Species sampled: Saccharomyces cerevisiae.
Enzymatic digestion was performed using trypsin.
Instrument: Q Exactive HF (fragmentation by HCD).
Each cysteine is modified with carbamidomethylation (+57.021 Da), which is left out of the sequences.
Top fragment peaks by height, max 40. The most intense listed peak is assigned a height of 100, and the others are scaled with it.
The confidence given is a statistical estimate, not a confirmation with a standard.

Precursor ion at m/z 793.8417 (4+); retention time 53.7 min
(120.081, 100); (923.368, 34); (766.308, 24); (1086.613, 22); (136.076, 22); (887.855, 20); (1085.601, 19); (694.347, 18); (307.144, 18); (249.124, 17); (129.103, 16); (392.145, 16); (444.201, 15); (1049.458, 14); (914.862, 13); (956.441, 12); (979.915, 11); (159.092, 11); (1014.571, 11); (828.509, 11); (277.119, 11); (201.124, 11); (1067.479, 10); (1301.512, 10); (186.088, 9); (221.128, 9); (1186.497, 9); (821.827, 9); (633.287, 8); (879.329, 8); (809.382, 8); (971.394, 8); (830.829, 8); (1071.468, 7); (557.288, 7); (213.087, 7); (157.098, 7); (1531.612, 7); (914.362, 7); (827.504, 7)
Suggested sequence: FEDLQGFETFIANETEDDDFDHLHCK (confident, 99%)
PTMs: only the fixed ones | Chemical formula: C139H194N34O50S | Theoretical neutral mass: 3171.3404 Da | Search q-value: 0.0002 | Observed mass: 3171.338 Da | Residues the ladder does not order: F1-E2, L4-Q5, G6-T9, T15-E16, C25-K26
Assigned peaks: imm(F) at 120.081 | y1-H2O at 129.103 | int(QG) at 186.088 | a2 at 249.124 | b2 at 277.119 | y2 at 307.144 | b3 at 392.145 | y3 at 444.201 | y4 at 557.288 | b5 at 633.287 | y5 at 694.347 | y12²⁺ at 766.308 | y6 at 809.382 | y13-H2O²⁺ at 821.827 | y13²⁺ at 830.829 | y14-NH3²⁺ at 879.329 | y14²⁺ at 887.855 | y15-H2O²⁺ at 914.362 | y15-NH3²⁺ at 914.862 | y15²⁺ at 923.368 | y7 at 956.441 | y16-NH3²⁺ at 971.394 | y16²⁺ at 979.915 | b9-H2O at 1049.458 | b9 at 1067.479 | y8 at 1071.468 | y9 at 1186.497 | y10 at 1301.512 | y12 at 1531.612